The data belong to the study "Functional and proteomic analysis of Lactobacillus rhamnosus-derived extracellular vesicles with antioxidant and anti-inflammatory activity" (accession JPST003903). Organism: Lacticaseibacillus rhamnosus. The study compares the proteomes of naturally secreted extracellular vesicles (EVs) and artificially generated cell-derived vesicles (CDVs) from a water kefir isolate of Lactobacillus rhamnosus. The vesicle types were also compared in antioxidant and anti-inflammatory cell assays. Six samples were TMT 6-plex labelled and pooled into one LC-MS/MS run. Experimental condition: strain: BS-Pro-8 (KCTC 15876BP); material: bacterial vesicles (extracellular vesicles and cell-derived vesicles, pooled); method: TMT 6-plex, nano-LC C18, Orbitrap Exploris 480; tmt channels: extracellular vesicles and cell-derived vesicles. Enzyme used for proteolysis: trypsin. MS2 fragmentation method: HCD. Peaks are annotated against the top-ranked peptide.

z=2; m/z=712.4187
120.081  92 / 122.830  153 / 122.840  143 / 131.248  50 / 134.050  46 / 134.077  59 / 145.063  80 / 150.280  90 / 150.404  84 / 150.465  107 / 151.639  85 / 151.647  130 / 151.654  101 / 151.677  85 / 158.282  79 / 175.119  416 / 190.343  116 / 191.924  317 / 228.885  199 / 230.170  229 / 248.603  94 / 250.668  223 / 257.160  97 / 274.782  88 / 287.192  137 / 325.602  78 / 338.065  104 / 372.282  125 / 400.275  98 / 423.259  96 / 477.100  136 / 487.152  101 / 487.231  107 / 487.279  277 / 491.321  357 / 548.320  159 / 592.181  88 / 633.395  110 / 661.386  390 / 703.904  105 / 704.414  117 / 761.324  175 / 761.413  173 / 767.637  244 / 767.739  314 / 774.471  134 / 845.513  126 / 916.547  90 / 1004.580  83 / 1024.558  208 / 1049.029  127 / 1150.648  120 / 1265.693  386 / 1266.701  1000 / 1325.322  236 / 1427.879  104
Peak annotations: 175.12 is y1 +R | 1024.56 is y9 | 287.19 is b1 +[TMT6plex]-G | 400.28 is b2 +I | 661.39 is b4 +NF | 774.47 is b5 +I | 845.51 is b6 +A | 916.55 is b7 +A | 1150.65 is b9 +SF | 257.16 is y2-NH3 | 372.28 is a2 | 633.40 is a4 | 703.90 is parent-NH3^2 | 120.08 is F immonium | 230.17 is whole tag
Matches:
#1 [TMT6plex]-GINFIAASFVR 0.99
Elemental formula: C64[13C]4H107N16[15N]O16
Calculated monoisotopic mass: 1422.8186 Da
Precursor mass error: +3.0 ppm
Share of listed intensity explained: 27%
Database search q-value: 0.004
From protein: Pyruvate kinase (pyk, A0A7Y7UHL5)
Residues: 188-198
Peptide ends: one end was not made by the enzyme
Order not fixed by the main ion series: N3-F4, S8-F9